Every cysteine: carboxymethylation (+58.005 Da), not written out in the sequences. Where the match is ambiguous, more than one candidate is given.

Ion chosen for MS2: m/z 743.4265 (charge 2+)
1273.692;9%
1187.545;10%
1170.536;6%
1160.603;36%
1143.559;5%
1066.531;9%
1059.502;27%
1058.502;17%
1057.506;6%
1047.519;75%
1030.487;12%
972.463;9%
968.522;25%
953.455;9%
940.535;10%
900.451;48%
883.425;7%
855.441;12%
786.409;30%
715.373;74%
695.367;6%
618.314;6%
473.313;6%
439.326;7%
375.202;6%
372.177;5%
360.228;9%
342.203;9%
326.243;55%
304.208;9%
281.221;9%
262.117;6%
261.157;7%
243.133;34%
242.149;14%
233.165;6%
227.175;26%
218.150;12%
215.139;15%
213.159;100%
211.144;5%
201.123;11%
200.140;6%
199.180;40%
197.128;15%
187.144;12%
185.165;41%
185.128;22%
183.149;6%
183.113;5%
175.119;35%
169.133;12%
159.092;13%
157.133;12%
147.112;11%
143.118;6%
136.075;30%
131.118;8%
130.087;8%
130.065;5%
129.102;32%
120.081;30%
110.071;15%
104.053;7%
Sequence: VLIIFNAPSLQDR
Confidence: very strong, 99%
Mods: none
Calculated mass: 1484.8351 Da
Bond coverage: 8 of 12
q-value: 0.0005
Annotated peaks:
1273.692;9% (y11)
1187.545;10% (n/a)
1170.536;6% (n/a)
1160.603;36% (y10)
1143.559;5% (n/a)
1066.531;9% (n/a)
1059.502;27% (n/a)
1058.502;17% (n/a)
1057.506;6% (n/a)
1047.519;75% (y9)
1030.487;12% (y9-NH3)
972.463;9% (n/a)
968.522;25% (n/a)
953.455;9% (n/a)
940.535;10% (n/a)
900.451;48% (y8)
883.425;7% (y8-NH3)
855.441;12% (n/a)
786.409;30% (y7)
715.373;74% (y6)
695.367;6% (n/a)
618.314;6% (y5)
473.313;6% (n/a)
439.326;7% (b4)
375.202;6% (IFN internal)
372.177;5% (n/a)
360.228;9% (n/a)
342.203;9% (n/a)
326.243;55% (b3)
304.208;9% (n/a)
281.221;9% (n/a)
262.117;6% (FN internal)
261.157;7% (IF internal)
243.133;34% (n/a)
242.149;14% (LQ internal)
233.165;6% (IF-CO internal)
227.175;26% (LI internal)
218.150;12% (n/a)
215.139;15% (n/a)
213.159;100% (b2)
211.144;5% (n/a)
201.123;11% (SL internal)
200.140;6% (n/a)
199.180;40% (LI-CO internal)
197.128;15% (n/a)
187.144;12% (n/a)
185.165;41% (a2)
185.128;22% (n/a)
183.149;6% (n/a)
183.113;5% (SL-H2O internal)
175.119;35% (y1)
169.133;12% (n/a)
159.092;13% (n/a)
157.133;12% (n/a)
147.112;11% (n/a)
143.118;6% (n/a)
136.075;30% (n/a)
131.118;8% (n/a)
130.087;8% (n/a)
130.065;5% (n/a)
129.102;32% (n/a)
120.081;30% (F immonium)
110.071;15% (n/a)
104.053;7% (n/a)

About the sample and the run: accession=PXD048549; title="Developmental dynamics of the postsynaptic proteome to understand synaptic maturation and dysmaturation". The study covers Callithrix jacchus and Mus musculus. Postsynaptic density purified by differential and sucrose gradient centrifugation; reduction, carboxymethylation, desalting, trypsin digestion; nano-LC C18 250 min gradient on Q Exactive HF-X, positive mode, top-10 data-dependent acquisition, label-free quantification. The sample: health: normal; time: adult; extract: postsynaptic density fraction. Peptides were produced with trypsin as the protease. MS2 spectra: HCD, acquired on Q Exactive HF-X.